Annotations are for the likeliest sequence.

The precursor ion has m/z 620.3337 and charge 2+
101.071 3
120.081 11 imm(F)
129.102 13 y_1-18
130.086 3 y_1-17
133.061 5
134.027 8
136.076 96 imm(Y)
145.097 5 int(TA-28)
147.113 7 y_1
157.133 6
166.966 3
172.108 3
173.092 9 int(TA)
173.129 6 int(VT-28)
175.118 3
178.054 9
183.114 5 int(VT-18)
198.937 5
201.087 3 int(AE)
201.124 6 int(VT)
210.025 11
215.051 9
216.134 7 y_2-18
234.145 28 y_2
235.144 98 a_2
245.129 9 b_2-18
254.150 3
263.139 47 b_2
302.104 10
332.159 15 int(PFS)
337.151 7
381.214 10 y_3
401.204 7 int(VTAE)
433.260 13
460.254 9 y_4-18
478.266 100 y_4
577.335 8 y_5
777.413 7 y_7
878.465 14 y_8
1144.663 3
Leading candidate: VYVTAEVPFSK [99%]
Bonds covered: 8 of 10 | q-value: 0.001 | From protein: Large ribosomal subunit protein eL22 (8037696, Q4PMA6) | Protein positions: 77-87 | Protein's organism: Ixodes scapularis | Neutral mass: 1238.653 Da

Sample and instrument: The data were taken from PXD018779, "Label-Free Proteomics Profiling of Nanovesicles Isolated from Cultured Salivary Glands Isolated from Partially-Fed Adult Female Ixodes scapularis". Sampled organism(s): Ixodes scapularis. Extracellular vesicles secreted by ex vivo cultured salivary glands of partially fed adult female Ixodes scapularis were purified on a sucrose density gradient and their protein cargo was characterised by label-free proteomics. This is a descriptive cargo catalogue from two independent vesicle preparations, with no compared conditions. Conditions of this sample: material: salivary gland extracellular vesicles; time: partially fed adult female, 24 hours ex vivo culture; medium: L15C300 vesicle-free medium; extract: sucrose gradient vesicle fraction. Protease used: trypsin. What were the spectra measured on? Q Exactive HF.